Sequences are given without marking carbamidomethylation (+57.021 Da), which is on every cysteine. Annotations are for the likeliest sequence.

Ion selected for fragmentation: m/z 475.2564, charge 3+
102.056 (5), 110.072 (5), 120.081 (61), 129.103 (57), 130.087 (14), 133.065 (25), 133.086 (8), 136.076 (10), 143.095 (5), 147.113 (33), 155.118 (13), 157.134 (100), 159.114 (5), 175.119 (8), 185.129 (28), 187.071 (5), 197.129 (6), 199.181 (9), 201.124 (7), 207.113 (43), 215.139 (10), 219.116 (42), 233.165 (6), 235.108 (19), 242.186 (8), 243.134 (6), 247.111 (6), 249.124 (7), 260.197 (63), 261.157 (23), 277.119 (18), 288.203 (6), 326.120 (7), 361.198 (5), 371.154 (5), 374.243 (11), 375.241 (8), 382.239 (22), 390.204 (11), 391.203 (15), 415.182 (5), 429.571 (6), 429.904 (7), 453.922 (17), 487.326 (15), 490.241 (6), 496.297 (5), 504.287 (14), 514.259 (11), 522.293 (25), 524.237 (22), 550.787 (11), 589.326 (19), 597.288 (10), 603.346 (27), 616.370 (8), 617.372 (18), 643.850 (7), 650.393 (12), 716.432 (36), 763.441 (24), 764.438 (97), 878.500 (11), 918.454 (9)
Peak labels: y1+ 147.113 | y2+ 260.197 | y4+ 522.293 | y5+ 650.393 | y6++ 382.239 | y7+ 878.500 | y8++ 496.297 | y10++ 589.326 | b2+ 247.111 | y1-H2O+ 129.103 | y1-NH3+ 130.087 | y2-H2O+ 242.186 | y4-H2O+ 504.287 | b6-CH4SO+ 597.288 | a2+ 219.116 | precursor-CH4SO+++ 453.922 | GELD internal 415.182 | imm(E) 102.056 | imm(F) 120.081
Interpretation: M[+15.9949]VGELDIKFDLK
How sure: 99%
Calculated monoisotopic mass: 1422.7429 Da; Precursor error: +3.2 ppm; Share of listed intensity explained: 37%; Backbone bonds with an ion: 8 of 11; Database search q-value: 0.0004; Taxon: Saccharomyces cerevisiae

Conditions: Source species: Saccharomyces cerevisiae. Recorded for this sample: treatment: anti-FLAG pull-down (bait Xrn1-FLAG); extract: SDS-PAGE in-gel tryptic digest. Digestion enzyme: trypsin. Acquisition: HCD on Q Exactive.